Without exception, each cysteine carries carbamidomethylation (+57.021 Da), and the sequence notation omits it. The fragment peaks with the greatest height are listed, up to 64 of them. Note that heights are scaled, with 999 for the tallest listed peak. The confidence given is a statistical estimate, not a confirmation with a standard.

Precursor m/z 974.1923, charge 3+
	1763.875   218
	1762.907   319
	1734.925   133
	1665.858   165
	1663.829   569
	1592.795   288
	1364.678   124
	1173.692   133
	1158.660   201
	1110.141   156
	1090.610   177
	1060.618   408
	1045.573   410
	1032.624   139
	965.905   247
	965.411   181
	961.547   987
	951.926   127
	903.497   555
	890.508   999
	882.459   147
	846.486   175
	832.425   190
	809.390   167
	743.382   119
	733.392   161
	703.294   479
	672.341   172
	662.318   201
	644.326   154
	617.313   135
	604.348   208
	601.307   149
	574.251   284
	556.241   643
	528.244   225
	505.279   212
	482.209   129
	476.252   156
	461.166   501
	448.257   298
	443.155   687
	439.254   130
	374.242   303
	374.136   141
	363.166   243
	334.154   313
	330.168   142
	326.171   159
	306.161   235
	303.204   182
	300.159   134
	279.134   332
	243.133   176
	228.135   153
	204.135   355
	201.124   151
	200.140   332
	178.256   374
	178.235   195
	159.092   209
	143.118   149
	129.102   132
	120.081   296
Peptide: [Gln->pyro-Glu]-QDFSLEPPRPTLLDAVIAAGLEVMAVGK [very strong]
Elemental formula: C132H214N32O40S | Error: +4.6 ppm | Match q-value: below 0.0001 | Neutral mass: 2919.555 Da | Residues the ladder does not order: Q1-F3, P7-L12, L13-D14, G27-K28
Fragment matches:
120.081: immonium F
129.102: y1-H2O
201.124: internal SL
204.135: y2
228.135: internal AVG
243.133: internal LE
300.159: internal LDA
303.204: y3
330.168: internal SLE
374.136: b3
374.242: y4
443.155: b4-H2O
461.166: b4
505.279: y5
556.241: b5-H2O
574.251: b5
604.348: y6
703.294: b6
733.392: y7
832.425: b15++
846.486: y8
903.497: y9
1045.573: y11
1158.660: y12
1364.678: b12
1592.795: b14
1663.829: b15
1762.907: b16

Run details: Sample organism: Moorella thermoacetica ATCC 39073. Conditions of this sample: strain: ATCC 39073. Proteins were digested with trypsin. Acquisition details: instrument Orbitrap Fusion Lumos, fragmentation HCD.